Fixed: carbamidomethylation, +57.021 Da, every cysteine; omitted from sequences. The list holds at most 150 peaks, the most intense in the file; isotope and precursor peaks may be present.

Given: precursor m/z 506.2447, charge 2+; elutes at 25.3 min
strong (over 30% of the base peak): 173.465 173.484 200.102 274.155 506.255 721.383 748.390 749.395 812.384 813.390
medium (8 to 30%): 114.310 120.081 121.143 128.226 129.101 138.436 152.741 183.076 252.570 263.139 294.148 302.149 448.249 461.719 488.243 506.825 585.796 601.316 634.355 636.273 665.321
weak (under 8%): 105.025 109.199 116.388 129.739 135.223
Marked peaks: 294.148 y2+ +M(+15.99)K; 665.321 y5+ +EEL; 812.384 y6+ +F; 200.102 b2+ +AQ; 129.101 y1-H2O+; 601.316 y5-CH4SO+; 748.390 y6-CH4SO+; 461.719 y7-H2O++; 183.076 b2-NH3+; 120.081 imm F; 749.395 y6-CH4SO+ iso1; 813.390 y6+ iso1
First choice: AQFEELM(+15.99)K
Confidence in the match: 0.90
Modifications: oxidation on M7; Theoretical neutral mass: 1010.4743 Da; Error: +0.6 ppm; Matched intensity: 43%; Bond coverage: 3 of 7; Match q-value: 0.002; From protein: glycine--tRNA ligase (grs1, B6K0F9); Residues: 13-20; Organism: Schizosaccharomyces japonicus; Neutral mass: 1010.475 Da

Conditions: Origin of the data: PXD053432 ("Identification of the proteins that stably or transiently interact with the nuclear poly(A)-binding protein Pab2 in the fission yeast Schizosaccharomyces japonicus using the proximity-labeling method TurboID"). The biological source of the sample is Schizosaccharomyces japonicus. Sample details: material: vegetative cells; genotype: parental strain (untagged); treatment: no bait (parental control); extract: streptavidin enrichment of biotinylated proteins. For digestion, trypsin was used. Spectra were acquired by HCD fragmentation; the instrument was Orbitrap Fusion.